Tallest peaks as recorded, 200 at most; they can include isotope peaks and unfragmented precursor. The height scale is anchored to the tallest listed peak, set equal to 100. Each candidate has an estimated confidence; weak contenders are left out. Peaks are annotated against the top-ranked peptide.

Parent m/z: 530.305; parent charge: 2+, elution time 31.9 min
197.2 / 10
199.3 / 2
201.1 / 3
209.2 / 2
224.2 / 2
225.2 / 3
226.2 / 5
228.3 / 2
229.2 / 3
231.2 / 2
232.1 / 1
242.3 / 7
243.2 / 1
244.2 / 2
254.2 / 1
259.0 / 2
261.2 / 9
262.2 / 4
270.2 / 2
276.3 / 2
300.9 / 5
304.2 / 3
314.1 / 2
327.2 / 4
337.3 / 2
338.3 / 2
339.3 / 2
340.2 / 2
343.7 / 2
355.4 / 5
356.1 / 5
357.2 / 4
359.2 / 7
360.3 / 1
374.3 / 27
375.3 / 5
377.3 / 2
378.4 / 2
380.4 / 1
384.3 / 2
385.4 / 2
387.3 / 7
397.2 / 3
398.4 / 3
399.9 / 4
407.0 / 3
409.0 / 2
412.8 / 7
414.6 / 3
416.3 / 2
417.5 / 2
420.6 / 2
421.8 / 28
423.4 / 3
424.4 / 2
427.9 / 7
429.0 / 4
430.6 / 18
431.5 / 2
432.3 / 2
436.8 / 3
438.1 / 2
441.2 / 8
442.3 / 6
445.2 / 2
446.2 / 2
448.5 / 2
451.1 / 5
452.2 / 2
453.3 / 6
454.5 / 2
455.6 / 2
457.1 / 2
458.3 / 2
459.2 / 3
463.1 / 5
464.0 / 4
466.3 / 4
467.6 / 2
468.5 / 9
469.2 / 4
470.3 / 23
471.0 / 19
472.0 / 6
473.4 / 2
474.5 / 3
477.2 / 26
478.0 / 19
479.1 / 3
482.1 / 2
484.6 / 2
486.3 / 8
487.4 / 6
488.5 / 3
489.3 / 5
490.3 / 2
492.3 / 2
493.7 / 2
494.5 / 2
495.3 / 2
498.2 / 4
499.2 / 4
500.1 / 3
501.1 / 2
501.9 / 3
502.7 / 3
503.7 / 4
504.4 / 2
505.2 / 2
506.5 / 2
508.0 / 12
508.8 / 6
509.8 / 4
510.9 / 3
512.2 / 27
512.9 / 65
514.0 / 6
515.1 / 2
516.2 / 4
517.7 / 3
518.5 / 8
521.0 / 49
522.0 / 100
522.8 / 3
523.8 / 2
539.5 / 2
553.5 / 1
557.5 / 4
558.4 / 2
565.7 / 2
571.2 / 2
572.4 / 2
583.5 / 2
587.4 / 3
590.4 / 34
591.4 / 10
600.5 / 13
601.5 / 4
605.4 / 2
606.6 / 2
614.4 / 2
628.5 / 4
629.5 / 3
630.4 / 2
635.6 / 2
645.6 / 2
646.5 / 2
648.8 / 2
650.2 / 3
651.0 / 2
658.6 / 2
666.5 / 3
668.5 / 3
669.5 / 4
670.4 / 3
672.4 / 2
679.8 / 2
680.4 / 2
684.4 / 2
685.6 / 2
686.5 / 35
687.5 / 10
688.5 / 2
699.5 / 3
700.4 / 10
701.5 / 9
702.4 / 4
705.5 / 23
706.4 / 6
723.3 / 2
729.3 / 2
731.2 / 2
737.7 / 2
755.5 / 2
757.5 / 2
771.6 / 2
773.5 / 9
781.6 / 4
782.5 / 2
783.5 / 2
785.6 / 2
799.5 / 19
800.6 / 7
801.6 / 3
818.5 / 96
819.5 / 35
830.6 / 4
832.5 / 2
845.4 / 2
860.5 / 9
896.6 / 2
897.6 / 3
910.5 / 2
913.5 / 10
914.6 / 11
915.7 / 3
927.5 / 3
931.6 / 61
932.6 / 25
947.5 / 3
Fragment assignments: 261.2 y2, 374.3 y3, 489.3 y4, 590.4 y5, 705.5 y6, 818.5 y7, 931.6 y8, 242.3 b2, 355.4 b3, 470.3 b4, 686.5 b6, 799.5 b7, 913.5 b8, 914.6 y8-NH3, 225.2 b2-NH3, 337.3 b3-H2O, 453.3 b4-NH3, 521.0 parent-H2O 2+, 375.3 y3 isotope, 454.5 b4-NH3 isotope, 490.3 y4 isotope, 591.4 y5 isotope, 687.5 b6 isotope, 706.4 y6 isotope, 819.5 y7 isotope, 915.7 y8-NH3 isotope, 932.6 y8 isotope
Best candidate: KILDTDINK (secure, 99%)
Mods: none | Calculated monoisotopic mass: 1058.5972 Da | Matched intensity: 39% | Backbone bonds with an ion: 8 of 8 | Precursor neutral mass: 1058.595 Da | Residues the ladder does not order: none

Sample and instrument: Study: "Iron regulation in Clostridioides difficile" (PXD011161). Source organism: Clostridioides difficile 050-P50-2011. Recorded for this sample: material: cells (cytoplasmic proteome); genotype: wild type; treatment: low iron; dose: 0.2 µM iron; time: exponential growth phase; medium: Clostridium difficile minimal medium (CDMM). Digestion of the proteins employed trypsin. Fragment spectra were generated by CID and measured on LTQ Orbitrap Elite. Expect fragment mass errors of up to 0.5 m/z.